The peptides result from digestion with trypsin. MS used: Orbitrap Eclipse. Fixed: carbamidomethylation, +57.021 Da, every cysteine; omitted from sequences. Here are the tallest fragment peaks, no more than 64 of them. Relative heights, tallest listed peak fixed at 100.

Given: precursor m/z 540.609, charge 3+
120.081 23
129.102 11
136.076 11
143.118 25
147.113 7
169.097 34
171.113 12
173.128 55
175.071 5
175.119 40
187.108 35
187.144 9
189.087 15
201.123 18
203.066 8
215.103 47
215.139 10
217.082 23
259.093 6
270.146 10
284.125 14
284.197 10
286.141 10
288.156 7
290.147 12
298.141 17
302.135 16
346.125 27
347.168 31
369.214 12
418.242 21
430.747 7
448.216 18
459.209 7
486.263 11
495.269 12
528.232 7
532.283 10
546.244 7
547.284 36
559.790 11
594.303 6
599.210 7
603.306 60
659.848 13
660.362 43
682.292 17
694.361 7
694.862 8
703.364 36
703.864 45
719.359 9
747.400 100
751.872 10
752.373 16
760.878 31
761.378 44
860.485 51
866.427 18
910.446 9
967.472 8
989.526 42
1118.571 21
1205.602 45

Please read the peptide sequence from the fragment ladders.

The precursor ion (m/z 540.609, charge 3+) has a neutral mass of 1618.805 Da.

The y series goes from the C-terminus, and its starting value is water plus a proton (19.018):
y1 175.119: +156.101 = R
y2 290.147: +115.028 = D
y3 418.242: +128.095 = K
y4 547.284: +129.042 = E
y5 660.362: +113.078 = L/I
y6 747.400: +87.038 = S
y7 860.485: +113.085 = L/I
y8 989.526: +129.041 = E
y9 1118.571: +129.045 = E
y10 1205.602: +87.031 = S
From the last y ion up to MH+: 414.21 = an unresolved gap

b fragments, read from the N-terminus, starting with one proton (1.007):
b2 215.103: +214.096 = a gap that fits D + V (order open)
b3 302.135: +87.032 = S

The complement of y 1205.602 lies 113.08 from b 302.135: L/I

So far the sequence reads {214.096}SLSEELSLEKDR, with masses in place of the unread parts. L is written for L/I.

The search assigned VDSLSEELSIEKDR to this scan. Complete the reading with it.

VD accounts for the 214.096 gap (calc. 214.095).
Total: 1618.805 Da calculated, 1618.805 Da from the precursor.

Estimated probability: 0.99
Matched peaks: {"175.119": "y1", "290.147": "y2", "418.242": "y3", "547.284": "y4", "660.362": "y5", "747.400": "y6", "860.485": "y7", "430.747": "y7^2+", "989.526": "y8", "495.269": "y8^2+", "1118.571": "y9", "559.790": "y9^2+", "1205.602": "y10", "603.306": "y10^2+", "659.848": "y11^2+", "703.364": "y12^2+", "760.878": "y13^2+", "215.103": "b2", "302.135": "b3", "486.263": "y8-H2O^2+", "594.303": "y10-H2O^2+", "694.361": "y12-H2O^2+", "751.872": "y13-H2O^2+", "284.125": "b3-H2O", "187.108": "a2", "173.128": "SL-CO internal", "175.071": "DS-CO internal", "189.087": "SE-CO internal", "201.123": "SL internal", "203.066": "DS internal", "217.082": "SE internal", "259.093": "EE internal", "270.146": "SLS-H2O internal", "288.156": "SLS internal", "346.125": "SEE internal", "459.209": "LSEE internal", "694.862": "y12-H2O^2+ 13C", "703.864": "y12^2+ 13C", "752.373": "y13-H2O^2+ 13C", "761.378": "y13^2+ 13C"}